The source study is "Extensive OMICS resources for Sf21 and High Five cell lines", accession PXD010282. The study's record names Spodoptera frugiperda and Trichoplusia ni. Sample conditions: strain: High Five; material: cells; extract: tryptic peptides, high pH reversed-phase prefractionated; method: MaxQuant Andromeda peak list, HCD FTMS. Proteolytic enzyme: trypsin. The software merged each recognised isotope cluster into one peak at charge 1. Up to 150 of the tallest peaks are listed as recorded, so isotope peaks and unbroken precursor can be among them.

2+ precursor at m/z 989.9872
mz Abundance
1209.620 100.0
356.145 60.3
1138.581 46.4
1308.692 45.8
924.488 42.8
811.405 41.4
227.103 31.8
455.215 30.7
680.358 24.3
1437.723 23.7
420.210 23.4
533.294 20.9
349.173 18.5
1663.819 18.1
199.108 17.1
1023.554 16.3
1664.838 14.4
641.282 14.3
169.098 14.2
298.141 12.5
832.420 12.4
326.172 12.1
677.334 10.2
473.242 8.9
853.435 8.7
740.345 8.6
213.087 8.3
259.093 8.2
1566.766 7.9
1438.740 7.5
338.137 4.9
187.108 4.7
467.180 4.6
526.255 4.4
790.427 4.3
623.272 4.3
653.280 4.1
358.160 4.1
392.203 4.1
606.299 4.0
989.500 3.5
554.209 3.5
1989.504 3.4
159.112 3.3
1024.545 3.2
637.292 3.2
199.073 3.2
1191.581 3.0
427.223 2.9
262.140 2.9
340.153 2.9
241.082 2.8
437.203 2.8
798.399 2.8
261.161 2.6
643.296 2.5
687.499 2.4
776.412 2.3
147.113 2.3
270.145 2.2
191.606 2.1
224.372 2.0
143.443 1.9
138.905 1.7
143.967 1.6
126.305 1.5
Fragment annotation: 147.113 is y1, 159.112 is a2, 169.098 is b2-H2O, 187.108 is b2, 199.108 is internal EP-CO, 227.103 is internal EP, 241.082 is internal EE-H2O, 259.093 is internal EE, 261.161 is internal FL, 262.140 is y2, 298.141 is b3-H2O, 338.137 is internal EPE-H2O, 340.153 is internal EEV-H2O, 349.173 is y3, 356.145 is internal EPE, 358.160 is internal EEV, 392.203 is internal IMF, 420.210 is y4, 455.215 is internal PEEV, 526.255 is internal PEEVA, 533.294 is y5, 641.282 is internal PEEVAD, 653.280 is b6-H2O, 680.358 is y6, 811.405 is y7, 832.420 is y15++, 924.488 is y8, 1023.554 is y9, 1138.581 is y10, 1209.620 is y11, 1308.692 is y12, 1437.723 is y13, 1566.766 is y14, 1663.819 is y15
Putative IDs:
1. VSEPEEVADVIMFLASDK [0.99]
Elemental formula: C87H139N19O31S; Error: -0.3 ppm; Share of listed intensity explained: 82%; Cleavages seen: 16 of 17; Source protein: Uncharacterized protein LOC113502778 (LOC113502778, A0A7E5WHN7); Species: Trichoplusia ni; Neutral mass: 1977.960 Da